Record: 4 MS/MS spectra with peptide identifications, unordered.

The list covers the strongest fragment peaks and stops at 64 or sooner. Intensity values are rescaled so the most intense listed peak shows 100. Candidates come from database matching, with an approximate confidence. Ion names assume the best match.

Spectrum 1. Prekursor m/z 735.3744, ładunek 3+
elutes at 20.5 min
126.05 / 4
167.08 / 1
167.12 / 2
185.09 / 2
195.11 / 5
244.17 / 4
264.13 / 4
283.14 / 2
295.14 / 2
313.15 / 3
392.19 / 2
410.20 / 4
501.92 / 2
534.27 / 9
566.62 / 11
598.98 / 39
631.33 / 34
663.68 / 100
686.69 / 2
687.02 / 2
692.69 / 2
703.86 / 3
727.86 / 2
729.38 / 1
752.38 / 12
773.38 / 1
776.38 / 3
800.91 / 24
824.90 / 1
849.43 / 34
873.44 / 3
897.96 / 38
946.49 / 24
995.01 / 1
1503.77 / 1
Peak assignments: y2 (244.17), y7 (773.38), y13++ (703.86), y14 (1503.77), y14++ (752.38), y15++ (800.91), y16++ (849.43), y17++ (897.96), y18++ (946.49), y19++ (995.01), y19+++ (663.68), y20+++ (692.69), b4 (313.15), b5 (410.20), b4-H2O (295.14), b5-H2O (392.19), precursor-H2O+++ (729.38), internal-SP-H2O (167.08), internal-PP-CO (167.12), internal-SP (185.09), internal-PP (195.11)
Best candidate: AGSPPPPPPPPPARDGENTQPK
Reliability: good, 90%
Formula: C97H150N28O31 | Observed mass: 2203.101 Da

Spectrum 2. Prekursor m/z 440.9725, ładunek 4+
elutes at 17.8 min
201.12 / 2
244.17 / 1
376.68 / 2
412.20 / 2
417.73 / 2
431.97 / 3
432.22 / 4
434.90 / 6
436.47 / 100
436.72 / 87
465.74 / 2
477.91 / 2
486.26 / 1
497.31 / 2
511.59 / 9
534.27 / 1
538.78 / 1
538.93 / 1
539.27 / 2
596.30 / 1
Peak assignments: y7++ (465.74), y8++ (534.27), y10+++ (432.22), y11+++ (477.91), y12+++ (511.59), b13+++ (538.93), a2 (201.12), precursor-H2O++++ (436.47), precursor-NH3++++ (436.72), b13+++ M+1 (539.27)
Best candidate: EVTHNIHYETYRAK
Reliability: good, 90%
Formula: C78H117N23O24 | Observed mass: 1759.861 Da

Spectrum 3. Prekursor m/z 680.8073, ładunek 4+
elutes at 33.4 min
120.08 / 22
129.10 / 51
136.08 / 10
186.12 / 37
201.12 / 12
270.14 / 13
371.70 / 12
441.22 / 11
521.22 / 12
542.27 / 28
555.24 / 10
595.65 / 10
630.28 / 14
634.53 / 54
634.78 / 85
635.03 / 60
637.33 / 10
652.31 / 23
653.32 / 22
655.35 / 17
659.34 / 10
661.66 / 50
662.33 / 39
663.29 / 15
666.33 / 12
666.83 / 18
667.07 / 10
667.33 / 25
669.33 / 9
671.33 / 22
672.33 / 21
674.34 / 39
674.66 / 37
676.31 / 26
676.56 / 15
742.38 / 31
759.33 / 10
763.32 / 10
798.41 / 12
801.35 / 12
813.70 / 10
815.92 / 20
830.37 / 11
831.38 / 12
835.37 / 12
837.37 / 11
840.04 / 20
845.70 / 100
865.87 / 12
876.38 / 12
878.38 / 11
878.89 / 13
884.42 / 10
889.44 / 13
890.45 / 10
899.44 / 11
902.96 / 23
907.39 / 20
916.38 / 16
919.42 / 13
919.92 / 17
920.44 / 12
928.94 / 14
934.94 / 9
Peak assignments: y3 (441.22), y4 (542.27), y5 (655.35), y6 (742.38), y6++ (371.70), y11++ (669.33), y21+++ (845.70), y21++++ (634.53), b2 (186.12), b14++ (801.35), b15++ (865.87), b16++ (916.38), y5-H2O (637.33), b16-H2O++ (907.39), precursor-H2O++++ (676.31), precursor-NH3++++ (676.56), immonium F (120.08), immonium Y (136.08), y21++++ M+1 (634.78), y21++++ M+2 (635.03)
Best candidate: GKPYEC[Carbamidomethyl]SEC[Carbamidomethyl]GKSFAETFSLTEHR
Reliability: good, 90%
Formula: C116H174N32O40S2 | Observed mass: 2719.200 Da

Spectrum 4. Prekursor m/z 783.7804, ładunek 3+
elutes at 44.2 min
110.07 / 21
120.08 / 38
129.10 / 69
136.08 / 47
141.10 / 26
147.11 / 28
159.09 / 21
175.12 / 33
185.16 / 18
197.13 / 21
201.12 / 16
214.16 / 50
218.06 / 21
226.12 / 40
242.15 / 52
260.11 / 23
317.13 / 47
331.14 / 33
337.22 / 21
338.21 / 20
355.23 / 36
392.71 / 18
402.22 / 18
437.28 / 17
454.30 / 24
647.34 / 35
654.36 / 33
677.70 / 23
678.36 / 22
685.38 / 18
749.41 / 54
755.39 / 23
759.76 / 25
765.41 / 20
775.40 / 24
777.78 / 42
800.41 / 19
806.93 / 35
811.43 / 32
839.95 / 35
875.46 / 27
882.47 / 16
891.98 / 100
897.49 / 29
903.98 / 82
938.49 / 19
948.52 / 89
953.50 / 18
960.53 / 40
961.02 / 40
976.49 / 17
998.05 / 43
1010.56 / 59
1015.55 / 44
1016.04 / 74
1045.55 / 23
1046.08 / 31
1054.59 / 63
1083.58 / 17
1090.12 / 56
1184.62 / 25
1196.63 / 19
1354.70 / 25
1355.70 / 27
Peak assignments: y1 (175.12), y6 (647.34), y7++ (392.71), y8 (897.49), y10 (1083.58), y11 (1184.62), y13++ (685.38), y15++ (749.41), y16++ (806.93), y18++ (891.98), y19++ (948.52), y20++ (998.05), y21++ (1054.59), b2 (242.15), b3 (355.23), b4 (454.30), y21-NH3++ (1046.08), b3-H2O (337.22), b3-NH3 (338.21), b4-NH3 (437.28), a2 (214.16), precursor-H2O+++ (777.78), immonium H (110.07)
Best candidate: QILVLGLDGAGKTSVLHSLASNR
Reliability: firm, 99%
Formula: C102H177N31O32 | Observed mass: 2348.319 Da

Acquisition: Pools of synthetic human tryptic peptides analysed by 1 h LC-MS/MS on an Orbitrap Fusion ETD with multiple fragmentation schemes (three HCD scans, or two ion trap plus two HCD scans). The spectra were recorded with HCD fragmentation. The sample consists of synthetic peptides.